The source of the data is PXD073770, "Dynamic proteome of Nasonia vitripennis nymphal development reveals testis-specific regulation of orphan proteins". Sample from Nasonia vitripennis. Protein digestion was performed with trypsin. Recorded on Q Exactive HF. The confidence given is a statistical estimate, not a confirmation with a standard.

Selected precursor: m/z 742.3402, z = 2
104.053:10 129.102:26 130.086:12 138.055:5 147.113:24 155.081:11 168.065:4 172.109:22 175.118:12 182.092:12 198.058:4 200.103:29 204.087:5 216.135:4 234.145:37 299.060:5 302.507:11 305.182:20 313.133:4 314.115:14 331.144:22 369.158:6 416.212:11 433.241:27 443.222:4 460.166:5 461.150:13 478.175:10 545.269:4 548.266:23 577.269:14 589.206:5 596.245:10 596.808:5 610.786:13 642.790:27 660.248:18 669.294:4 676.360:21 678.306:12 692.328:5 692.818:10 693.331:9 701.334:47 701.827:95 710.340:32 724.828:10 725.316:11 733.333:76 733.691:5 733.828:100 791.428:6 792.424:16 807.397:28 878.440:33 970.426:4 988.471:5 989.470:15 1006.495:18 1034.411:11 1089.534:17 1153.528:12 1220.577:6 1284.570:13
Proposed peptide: QAMM[+15.9949]QAMKDQASK
Certainty: very high, 99%
Mods: oxidation on M4; Formula: C58H102N18O21S3; Precursor error: +2.0 ppm; Backbone bonds with an ion: 12 of 12; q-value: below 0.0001; Residues the ladder does not order: none
Fragment ions: 147.113: y1, 234.145: y2, 305.182: y3, 433.241: y4, 548.266: y5, 676.360: y6, 807.397: y7, 878.440: y8, 1006.495: y9, 1153.528: y10, 577.269: y10²⁺, 1284.570: y11, 642.790: y11²⁺, 678.306: y12²⁺, 200.103: b2, 331.144: b3, 478.175: b4, 669.294: b12²⁺, 129.102: y1-H2O, 130.086: y1-NH3, 216.135: y2-H2O, 416.212: y4-NH3, 989.470: y9-NH3, 1089.534: y10-CH4SO, 545.269: y10-CH4SO²⁺, 1220.577: y11-CH4SO, 182.092: b2-H2O, 313.133: b3-H2O, 314.115: b3-NH3, 460.166: b4-H2O, 461.150: b4-NH3, 589.206: b5-NH3, 660.248: b6-NH3, 1034.411: b9-NH3, 172.109: a2, 710.340: prec-CH4SO²⁺, 733.333: prec-H2O²⁺, 733.828: prec-NH3²⁺, 443.222: int KDQA, 104.053: immonium M